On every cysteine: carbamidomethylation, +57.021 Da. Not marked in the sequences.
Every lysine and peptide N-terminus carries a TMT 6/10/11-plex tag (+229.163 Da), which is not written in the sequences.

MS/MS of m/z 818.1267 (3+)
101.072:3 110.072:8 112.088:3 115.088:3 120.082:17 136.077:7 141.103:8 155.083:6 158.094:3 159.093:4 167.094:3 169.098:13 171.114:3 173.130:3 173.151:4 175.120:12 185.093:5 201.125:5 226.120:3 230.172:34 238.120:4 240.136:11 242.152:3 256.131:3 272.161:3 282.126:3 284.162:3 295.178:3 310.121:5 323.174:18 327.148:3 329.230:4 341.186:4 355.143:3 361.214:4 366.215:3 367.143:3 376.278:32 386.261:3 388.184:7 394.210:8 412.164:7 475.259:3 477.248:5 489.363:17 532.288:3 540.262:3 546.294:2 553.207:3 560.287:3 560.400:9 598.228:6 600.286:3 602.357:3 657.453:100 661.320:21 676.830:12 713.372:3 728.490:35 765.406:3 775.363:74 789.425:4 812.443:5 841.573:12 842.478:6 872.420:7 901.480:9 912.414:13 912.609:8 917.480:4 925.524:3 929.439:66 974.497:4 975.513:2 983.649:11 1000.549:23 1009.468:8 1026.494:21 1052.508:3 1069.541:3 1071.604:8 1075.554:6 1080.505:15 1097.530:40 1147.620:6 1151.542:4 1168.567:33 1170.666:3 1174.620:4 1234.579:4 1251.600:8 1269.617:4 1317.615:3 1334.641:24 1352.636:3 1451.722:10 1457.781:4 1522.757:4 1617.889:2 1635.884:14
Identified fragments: 376.28: y1 +K, 489.36: y2 +L, 560.40: y3 +A, 657.45: y4 +P, 329.23: y4^2, 728.49: y5 +A, 841.57: y6 +I, 912.61: y7 +A, 983.65: y8 +A, 361.21: b1 +M, 475.26: b2 +N, 546.29: b3 +A, 661.32: b4 +D, 775.36: b5 +N, 872.42: b6 +P, 929.44: b7 +G, 1026.49: b8 +P, 1097.53: b9 +A, 1168.57: b10 +A, 1269.62: b11 +T, 912.41: b7-NH3, 1009.47: b8-NH3, 1080.51: b9-NH3, 1151.54: b10-NH3, 1251.60: b11-H2O, 1451.72: b13-H2O, 1522.76: b14-H2O, 1069.54: a9, 141.10: int. PA-CO, 155.08: int. PG, 169.10: int. PA, 171.11: int. VA, 173.13: int. TV-CO, 201.13: int. TV, 226.12: int. GPA, 240.14: int. PAA, 242.15: int. VAA, 272.16: int. TVA, 323.17: int. PGPA, 341.19: int. PAAT, 394.21: int. PGPAA, 230.17: whole tag
Top hit: MNADNPGPAATTVAAIAPALK (prob. 99%)
Error: +0.9 ppm
Backbone bonds with an ion: 19 of 20
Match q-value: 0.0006
Protein: Acetylglutamate kinase (argB, Q0KF61)
Residues: 1-21
Observed mass: 2451.358 Da
Residues whose order the peaks leave open: T12-V13

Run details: The sample originates from Cupriavidus necator H16. Experimental condition: strain: H16; material: cells. Digestion was done with trypsin. Instrument of acquisition: Q Exactive. Charge deconvolution was applied to those fragments whose charge was readable.